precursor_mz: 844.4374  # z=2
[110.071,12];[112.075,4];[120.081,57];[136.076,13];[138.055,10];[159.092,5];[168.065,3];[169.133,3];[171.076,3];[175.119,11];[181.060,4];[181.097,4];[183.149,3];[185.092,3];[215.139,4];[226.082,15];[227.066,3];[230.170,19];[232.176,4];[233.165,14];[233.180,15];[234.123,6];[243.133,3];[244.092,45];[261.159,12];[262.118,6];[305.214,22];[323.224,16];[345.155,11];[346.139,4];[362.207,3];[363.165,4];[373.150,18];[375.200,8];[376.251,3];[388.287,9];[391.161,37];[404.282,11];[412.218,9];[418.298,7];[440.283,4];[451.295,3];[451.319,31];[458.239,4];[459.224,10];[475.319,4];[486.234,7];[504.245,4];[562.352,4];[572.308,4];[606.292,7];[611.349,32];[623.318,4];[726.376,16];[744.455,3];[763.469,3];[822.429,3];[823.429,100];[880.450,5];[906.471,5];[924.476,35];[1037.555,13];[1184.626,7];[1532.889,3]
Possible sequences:
* ENFLFLTPDC[+57.0215]K[+304.2071] (0.99)
Modifications: carbamidomethylation on C10 and a TMTpro tag on K11
Elemental formula: C71[13C]7H119N15[15N]2O22S
Precursor error: -0.6 ppm
Source protein: Kininogen-1 (KNG1, P01042)
Residues: 209-219
Taxon: Homo sapiens
Precursor neutral mass: 1686.860 Da
Stretches of unproven order: E1-N2
Annotation: 120.08: imm F, 215.14: int LT, 226.08: b(2)-H2O, 227.07: b(2)-NH3, 233.17: int FL-CO, 234.12: int NF-CO, 244.09: b(2), 261.16: int FL, 262.12: int NF, 305.21: whole tag, 362.21: int FLT, 363.17: a(3), 373.15: b(3)-H2O, 375.20: int NFL, 391.16: b(3), 451.32: y(1), 486.23: b(4)-H2O, 504.25: b(4), 611.35: y(2), 726.38: y(3), 823.43: y(4), 906.47: y(5)-H2O, 924.48: y(5), 1037.56: y(6), 1184.63: y(7)

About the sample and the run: organism=Homo sapiens. The digestion used trypsin. Peptides were fragmented with HCD and the spectra were recorded on Orbitrap Exploris 480.